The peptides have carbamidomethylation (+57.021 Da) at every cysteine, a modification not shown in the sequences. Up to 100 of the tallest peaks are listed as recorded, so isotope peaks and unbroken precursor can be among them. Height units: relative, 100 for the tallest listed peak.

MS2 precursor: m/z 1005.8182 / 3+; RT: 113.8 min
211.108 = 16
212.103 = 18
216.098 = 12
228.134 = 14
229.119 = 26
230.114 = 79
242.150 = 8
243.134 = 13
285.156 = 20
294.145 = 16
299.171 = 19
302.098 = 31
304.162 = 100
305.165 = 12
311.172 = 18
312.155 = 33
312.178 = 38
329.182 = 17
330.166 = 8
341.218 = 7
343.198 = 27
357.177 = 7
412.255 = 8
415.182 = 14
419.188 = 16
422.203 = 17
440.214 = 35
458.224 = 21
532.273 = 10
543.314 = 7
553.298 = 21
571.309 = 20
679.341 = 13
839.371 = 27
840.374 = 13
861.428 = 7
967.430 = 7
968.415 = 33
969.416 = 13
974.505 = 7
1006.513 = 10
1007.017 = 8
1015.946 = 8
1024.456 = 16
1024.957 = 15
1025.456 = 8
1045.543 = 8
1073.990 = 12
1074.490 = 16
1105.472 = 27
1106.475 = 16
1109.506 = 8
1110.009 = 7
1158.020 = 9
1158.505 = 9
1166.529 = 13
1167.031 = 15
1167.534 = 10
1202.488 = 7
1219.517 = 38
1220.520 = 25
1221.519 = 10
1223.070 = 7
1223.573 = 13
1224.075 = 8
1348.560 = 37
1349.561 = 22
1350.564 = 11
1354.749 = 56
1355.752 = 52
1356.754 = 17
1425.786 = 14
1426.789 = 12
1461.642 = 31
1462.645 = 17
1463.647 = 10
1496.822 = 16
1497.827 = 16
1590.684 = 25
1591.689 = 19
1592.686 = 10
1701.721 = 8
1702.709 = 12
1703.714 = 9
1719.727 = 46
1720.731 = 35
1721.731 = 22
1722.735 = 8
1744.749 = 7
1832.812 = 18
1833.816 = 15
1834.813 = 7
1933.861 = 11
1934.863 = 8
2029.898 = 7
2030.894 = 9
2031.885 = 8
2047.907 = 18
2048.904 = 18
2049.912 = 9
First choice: EVTQLINAVNTIEELENHECFLDER (firm, 99%)
PTMs: only the fixed ones
Chemical formula: C128H203N35O47S
Calculated mass: 3014.4291 Da
Precursor error: +1.2 ppm
Intensity explained: 80%
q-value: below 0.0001
Source protein: Ribonuclease HII (rnhB, P66675)
Protein positions: 7-31
Species: Staphylococcus aureus
Precursor neutral mass: 3014.433 Da
Order taken from the database: E1-V2, E24-R25
Peak assignments: 304.162: y2, 230.114: int(TQ), 1719.727: y13, 1219.517: y9, 1348.560: y10, 1720.731: y13 isotope, 440.214: b4-H2O, 312.155: b3-H2O, 968.415: y7, 1461.642: y11, 1105.472: y8, 839.371: y6, 343.198: int(TQL), 229.119: b2, 1220.520: y9 isotope, 1590.684: y12, 1349.561: y10 isotope, 1721.731: y13 2nd isotope, 458.224: b4, 553.298: b5-H2O, 285.156: int(NAV), 571.309: b5, 299.171: int(INA), 1591.689: y12 isotope, 212.103: int(TQ-H2O), 311.172: int(VTQ-H2O), 2048.904: y16 isotope, 2047.907: y16, 1832.812: y14, 1462.645: y11 isotope, 329.182: int(VTQ), 1106.475: y8 isotope, 211.108: b2-H2O, 419.188: y3, 1024.456: y16 2+, 1074.490: y17 2+ isotope, 1167.031: y19 2+ isotope, 1024.957: y16 2+ isotope, 1833.816: y14 isotope, 228.134: int(IN), 969.416: y7 isotope, 1223.573: y20 2+ isotope, 1166.529: y19 2+, 840.374: y6 isotope, 243.134: int(IE), 679.341: y5, 216.098: int(NT), 305.165: y2 isotope, 1073.990: y17 2+, 1702.709: y13-NH3, 1933.861: y15, 1350.564: y10 2nd isotope, 1592.686: y12 2nd isotope, 1167.534: y19 2+ 2nd isotope, 532.273: y4, 1463.647: y11 2nd isotope, 1221.519: y9 2nd isotope, 2030.894: y16-H2O isotope, 2049.912: y16 2nd isotope, 1703.714: y13-NH3 isotope, 1158.020: y19-NH3 2+, 1934.863: y15 isotope, 1722.735: y13 3rd isotope, 1701.721: y13-H2O, 242.150: int(QL), 1109.506: y18 2+, 1015.946: y16-NH3 2+, 1224.075: y20 2+ 2nd isotope, 1025.456: y16 2+ 2nd isotope, 2031.885: y16-H2O 2nd isotope, 412.255: int(LINA), 330.166: b3, 1834.813: y14 2nd isotope, 1223.070: y20 2+, 1202.488: y9-NH3, 967.430: y15 2+, 2029.898: y16-H2O, 341.218: int(LIN), 357.177: int(LEN), 1110.009: y18 2+ isotope, 543.314: a5
Further peaks fit a co-eluting peptide: DGEIVAAPVLALSLSFDHR [z=2] - 302.098: b3, 312.178: y2, 415.182: b4, 974.505: y8, 1045.543: y9, 1354.749: y12, 1425.786: y13, 1496.822: y14

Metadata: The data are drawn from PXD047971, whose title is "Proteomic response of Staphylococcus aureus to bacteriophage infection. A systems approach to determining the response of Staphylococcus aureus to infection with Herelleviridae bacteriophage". The biological material was derived from Staphylococcus aureus. Recorded for this sample: strain: SA191REV (sequence type 239); material: cells; medium: LB. Protease for the digest: trypsin. The data come from Q Exactive HF.